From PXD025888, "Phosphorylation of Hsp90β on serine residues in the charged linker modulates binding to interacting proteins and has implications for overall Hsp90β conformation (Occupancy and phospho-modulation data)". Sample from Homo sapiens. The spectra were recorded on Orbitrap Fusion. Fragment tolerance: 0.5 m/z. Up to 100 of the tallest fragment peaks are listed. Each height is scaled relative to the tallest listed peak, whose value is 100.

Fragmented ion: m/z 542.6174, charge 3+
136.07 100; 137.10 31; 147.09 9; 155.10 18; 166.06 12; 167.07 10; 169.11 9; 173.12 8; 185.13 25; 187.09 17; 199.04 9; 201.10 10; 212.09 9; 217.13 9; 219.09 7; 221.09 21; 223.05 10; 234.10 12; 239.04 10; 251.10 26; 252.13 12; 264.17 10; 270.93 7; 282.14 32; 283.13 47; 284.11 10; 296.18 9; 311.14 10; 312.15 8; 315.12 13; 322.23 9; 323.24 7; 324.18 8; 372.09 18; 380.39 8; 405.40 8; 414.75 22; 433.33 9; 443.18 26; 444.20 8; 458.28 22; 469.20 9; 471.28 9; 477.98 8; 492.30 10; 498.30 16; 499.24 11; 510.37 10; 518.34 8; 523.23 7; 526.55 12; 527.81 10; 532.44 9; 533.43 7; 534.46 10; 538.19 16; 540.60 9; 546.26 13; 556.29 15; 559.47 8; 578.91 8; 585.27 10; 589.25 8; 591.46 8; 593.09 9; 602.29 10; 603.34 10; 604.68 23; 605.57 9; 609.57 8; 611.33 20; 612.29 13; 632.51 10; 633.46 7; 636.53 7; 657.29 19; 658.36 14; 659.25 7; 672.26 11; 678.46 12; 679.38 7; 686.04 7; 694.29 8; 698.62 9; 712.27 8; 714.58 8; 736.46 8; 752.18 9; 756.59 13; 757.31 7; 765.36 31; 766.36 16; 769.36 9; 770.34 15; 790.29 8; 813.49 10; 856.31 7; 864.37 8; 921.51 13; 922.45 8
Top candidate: YFLHTGHLTIAGC[Carbamidomethyl]K[Label:13C(6)15N(2)] (0.99)
Modified residues: carbamidomethylation on C13 and a heavy SILAC label on K14; Calculated mass: 1624.8275 Da; Precursor error: +1.7 ppm; Explained intensity: 23%; Backbone bonds with an ion: 8 of 13; Source protein: Cysteine--tRNA ligase, cytoplasmic (CARS1, P49589); Protein positions: 393-406; Observed mass: 1624.830 Da; Stretches of unproven order: Y1-F2, L3-H7
Assignments: 155.10 y1, 315.12 y2, 372.09 y3, 443.18 y4, 556.29 y5, 657.29 y6, 770.34 y7, 311.14 b2, 856.31 b7, 736.46 b13++, 283.13 a2, 136.07 imm Y, 444.20 y4 iso1